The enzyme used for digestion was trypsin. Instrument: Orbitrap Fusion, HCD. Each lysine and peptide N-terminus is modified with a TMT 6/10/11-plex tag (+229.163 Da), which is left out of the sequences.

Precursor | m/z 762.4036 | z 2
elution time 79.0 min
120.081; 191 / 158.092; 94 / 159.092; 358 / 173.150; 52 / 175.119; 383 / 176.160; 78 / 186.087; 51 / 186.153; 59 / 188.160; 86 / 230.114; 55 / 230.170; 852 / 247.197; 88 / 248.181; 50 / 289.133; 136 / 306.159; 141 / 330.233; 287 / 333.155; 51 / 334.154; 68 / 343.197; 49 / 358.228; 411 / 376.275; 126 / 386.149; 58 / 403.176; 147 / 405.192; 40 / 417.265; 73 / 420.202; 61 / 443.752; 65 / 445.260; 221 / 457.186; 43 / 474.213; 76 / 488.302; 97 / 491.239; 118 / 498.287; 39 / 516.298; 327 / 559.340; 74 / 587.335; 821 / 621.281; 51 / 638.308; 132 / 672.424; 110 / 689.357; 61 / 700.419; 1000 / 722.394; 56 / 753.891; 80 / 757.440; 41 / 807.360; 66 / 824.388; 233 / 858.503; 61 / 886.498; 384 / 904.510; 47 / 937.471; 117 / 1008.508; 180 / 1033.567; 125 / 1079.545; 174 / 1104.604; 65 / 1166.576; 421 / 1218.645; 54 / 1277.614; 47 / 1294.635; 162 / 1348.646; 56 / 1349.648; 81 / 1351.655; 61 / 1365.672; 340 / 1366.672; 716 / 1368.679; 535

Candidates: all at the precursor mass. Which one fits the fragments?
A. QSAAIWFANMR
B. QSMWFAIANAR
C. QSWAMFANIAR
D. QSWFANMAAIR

A. Looking at matched b and y ions, we get 19 for A, 5 for B, 5 for C and 5 for D.

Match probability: 99%
Ion assignments:
120.08 imm(F)
158.09 y1-NH3+
159.09 imm(W)
175.12 y1+
186.09 int AN
230.11 int SAA
230.17 tag ion
289.13 y2-NH3+
306.16 y2+
330.23 a1+
333.16 int FAN
334.15 int WF
343.20 int SAAI
358.23 b1+
403.18 y3-NH3+
405.19 int WFA
417.27 a2+
420.20 y3+
445.26 b2+
474.21 y4-NH3+
488.30 a3+
491.24 y4+
498.29 b3-H2O+
516.30 b3+
559.34 a4+
587.34 b4+
621.28 y5-NH3+
638.31 y5+
672.42 a5+
700.42 b5+
753.89 prec-NH3++
807.36 y6-NH3+
824.39 y6+
858.50 a6+
886.50 b6+
937.47 y7+
1008.51 y8+
1033.57 b7+
1079.55 y9+
1104.60 b8+
1166.58 y10+
1218.65 b9+